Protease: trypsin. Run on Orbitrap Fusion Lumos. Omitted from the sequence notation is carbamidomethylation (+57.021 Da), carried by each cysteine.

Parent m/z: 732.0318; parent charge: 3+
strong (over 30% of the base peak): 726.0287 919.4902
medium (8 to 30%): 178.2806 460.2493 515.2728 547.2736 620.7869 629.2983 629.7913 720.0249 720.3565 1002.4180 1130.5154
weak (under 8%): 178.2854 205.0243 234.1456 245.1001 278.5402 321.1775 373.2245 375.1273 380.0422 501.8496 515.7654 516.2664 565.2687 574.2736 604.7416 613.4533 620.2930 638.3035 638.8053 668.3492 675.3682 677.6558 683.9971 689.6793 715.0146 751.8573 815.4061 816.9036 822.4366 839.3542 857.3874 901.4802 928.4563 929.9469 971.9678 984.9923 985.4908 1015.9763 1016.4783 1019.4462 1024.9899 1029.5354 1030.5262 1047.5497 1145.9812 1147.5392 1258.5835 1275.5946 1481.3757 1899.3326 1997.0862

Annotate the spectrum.
726.0287 prec-H2O^3+
919.4902 y8
547.2736 y5
629.7913 b10-NH3^2+
1130.5154 b9-NH3
460.2493 y8^2+
1002.4180 b8-NH3
629.2983 b10-H2O^2+
515.2728 y9-H2O^2+
1147.5392 b9
565.2687 b9-H2O^2+
321.1775 y3
839.3542 b7-NH3
1030.5262 y9-NH3
675.3682 y6
1019.4462 b8
638.8053 b10^2+ iso1
985.4908 y16^2+ iso1
815.4061 b13-H2O^2+
574.2736 b9^2+
638.3035 b10^2+
1258.5835 b10-NH3
822.4366 y7
1016.4783 b17-NH3^2+ iso1
984.9923 y16^2+
1047.5497 y9
928.4563 b15-H2O^2+
515.7654 y9-NH3^2+
751.8573 b12-NH3^2+
1015.9763 b17-NH3^2+
1275.5946 b10
901.4802 y8-H2O
1029.5354 y9-H2O
234.1456 y2
373.2245 internal PFK
971.9678 b16-H2O^2+

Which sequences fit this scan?
QPTERDEYKQPFKPESSK
Confidence in the match: 99%
Not ruled out: none found